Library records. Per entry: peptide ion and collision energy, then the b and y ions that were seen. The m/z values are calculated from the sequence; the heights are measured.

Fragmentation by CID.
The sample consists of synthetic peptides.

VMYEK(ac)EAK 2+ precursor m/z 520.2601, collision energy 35
(218.150 40) "y2"
(231.116 210) "b2"
(347.193 20) "y3"
(394.180 30) "b3"
(405.206 120) "y6++"
(470.726 70) "y7++"
(646.341 110) "y5"
(693.328 20) "b5"
(809.404 999) "y6"
(822.370 40) "b6"
(893.407 50) "b7"
(940.444 60) "y7"

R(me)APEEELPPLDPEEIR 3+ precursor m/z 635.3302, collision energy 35
(420.217 60) "b7++"
(468.743 50) "b8++"
(533.282 999) "y9++"
(573.811 30) "b10++"
(589.824 20) "y10++"
(643.341 20) "y5"
(726.342 70) "b6"
(758.368 20) "y6"
(839.426 400) "b7"
(968.505 50) "y8"
(1065.557 80) "y9"

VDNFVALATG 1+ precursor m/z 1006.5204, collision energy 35
(432.245 25) "y5"
(476.214 38) "b4"
(531.314 25) "y6"
(575.282 63) "b5"
(646.320 114) "b6"
(759.404 341) "b7"
(792.425 38) "y8"
(830.441 986) "b8"
(931.488 999) "b9"

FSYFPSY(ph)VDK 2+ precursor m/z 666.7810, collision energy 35
(235.108 30) "b2"
(361.208 10) "y3"
(394.665 30) "y6++"
(398.171 150) "b3"
(468.199 20) "y7++"
(545.239 170) "b4"
(549.731 220) "y8++"
(604.238 10) "y4"
(642.292 20) "b5"
(691.270 40) "y5"
(788.323 999) "y6"
(935.391 430) "y7"
(972.354 10) "b7"
(1071.422 10) "b8"
(1098.454 130) "y8"
(1185.486 20) "y9"
(1186.449 30) "b9"

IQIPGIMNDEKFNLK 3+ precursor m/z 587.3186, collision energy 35
(242.150 140) "b2"
(355.234 80) "b3"
(654.834 20) "y11++"
(703.361 999) "y12++"
(750.879 20) "b13++"
(759.903 380) "y13++"
(823.932 40) "y14++"

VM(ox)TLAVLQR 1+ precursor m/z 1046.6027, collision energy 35
(303.178 38) "y2"
(348.159 51) "b3"
(416.262 139) "y3"
(461.243 89) "b4"
(515.330 278) "y4"
(532.280 291) "b5"
(586.367 291) "y5"
(631.348 379) "b6"
(699.451 734) "y6"
(744.432 696) "b7"
(800.499 999) "y7"
(872.491 455) "b8"
(947.534 417) "y8"

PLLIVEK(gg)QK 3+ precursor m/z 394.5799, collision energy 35
(147.113 60) "y1"
(211.144 130) "b2"
(259.158 190) "y3++"
(275.171 270) "y2"
(324.228 340) "b3"
(373.214 210) "y5++"
(429.756 50) "y6++"
(437.312 999) "b4"
(454.284 150) "b7++"
(486.298 220) "y7++"
(517.309 589) "y3"
(518.313 210) "b8++"
(536.381 549) "b5"
(542.840 50) "y8++"
(646.352 380) "y4"
(665.423 150) "b6"
(745.420 80) "y5"

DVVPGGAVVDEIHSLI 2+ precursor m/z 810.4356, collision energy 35
(314.171 20) "b3"
(469.277 20) "y4"
(582.361 10) "y5"
(596.304 20) "b7"
(644.830 40) "b13++"
(653.854 999) "y13++"
(688.346 10) "b14++"
(695.372 90) "b8"
(703.388 80) "y14++"
(711.404 20) "y6"
(744.888 310) "b15++"
(794.441 20) "b9"
(826.430 30) "y7"
(925.499 40) "y8"
(1024.567 30) "y9"
(1151.594 20) "b12"
(1152.626 10) "y11"
(1306.700 150) "y13"

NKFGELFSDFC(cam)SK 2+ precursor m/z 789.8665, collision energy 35
(234.145 10) "y2"
(243.145 50) "b2"
(345.184 100) "b6++"
(372.155 80) "y6++"
(390.214 260) "b3"
(394.175 110) "y3"
(418.719 20) "b7++"
(447.235 80) "b4"
(502.231 30) "y8++"
(519.748 30) "b9++"
(541.244 350) "y4"
(566.753 150) "y9++"
(576.278 190) "b5"
(593.282 20) "b10++"
(595.263 60) "y10++"
(656.271 160) "y5"
(668.798 30) "y11++"
(673.298 20) "b11++"
(689.362 460) "b6"
(716.814 60) "b12++"
(732.845 999) "y12++"
(743.303 500) "y6"
(836.430 330) "b7"
(890.371 509) "y7"
(923.462 140) "b8"
(1003.455 460) "y8"
(1038.489 190) "b9"
(1132.498 110) "y9"
(1185.557 80) "b10"
(1189.519 929) "y10"
(1336.588 110) "y11"
(1345.588 60) "b11"
(1432.620 60) "b12"